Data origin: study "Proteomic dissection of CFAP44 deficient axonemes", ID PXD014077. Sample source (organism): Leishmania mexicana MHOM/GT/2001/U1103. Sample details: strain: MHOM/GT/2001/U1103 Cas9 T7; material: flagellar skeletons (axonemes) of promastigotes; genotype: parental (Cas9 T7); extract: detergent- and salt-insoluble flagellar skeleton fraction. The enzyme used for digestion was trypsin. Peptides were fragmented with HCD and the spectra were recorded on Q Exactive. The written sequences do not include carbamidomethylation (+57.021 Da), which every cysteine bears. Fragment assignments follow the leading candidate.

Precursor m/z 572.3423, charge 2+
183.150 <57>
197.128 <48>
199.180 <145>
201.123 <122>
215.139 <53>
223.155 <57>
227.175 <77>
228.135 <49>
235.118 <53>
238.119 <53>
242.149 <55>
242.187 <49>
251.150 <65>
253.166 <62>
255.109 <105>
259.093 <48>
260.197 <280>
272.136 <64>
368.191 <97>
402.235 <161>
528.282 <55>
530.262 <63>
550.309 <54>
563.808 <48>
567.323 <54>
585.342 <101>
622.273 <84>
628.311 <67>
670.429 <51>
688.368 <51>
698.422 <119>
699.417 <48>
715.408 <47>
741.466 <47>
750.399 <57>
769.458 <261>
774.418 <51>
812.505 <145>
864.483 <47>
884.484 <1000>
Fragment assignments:
199.180,internal LI-CO
201.123,internal IS
227.175,internal LI
242.187,y2-H2O+
255.109,b2-NH3+
260.197,y2+
272.136,b2+
368.191,b3-NH3+
567.323,b5-H2O+
585.342,b5+
670.429,a6+
698.422,b6+
741.466,a7+
769.458,b7+
884.484,b8+
Putative peptide: DRLISLADIK
Reliability: very high
Other possibilities: none found
Molecular formula: C50H90N14O16
Calculated mass: 1142.6659 Da
Precursor error: +3.6 ppm
Share of listed intensity explained: 62%
Cleavages seen: 5 of 9
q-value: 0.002
Organism: Leishmania mexicana
Precursor neutral mass: 1142.670 Da
Termini: one end was not made by the enzyme
Residues whose order the peaks leave open: D1-R2, L3-S5, I9-K10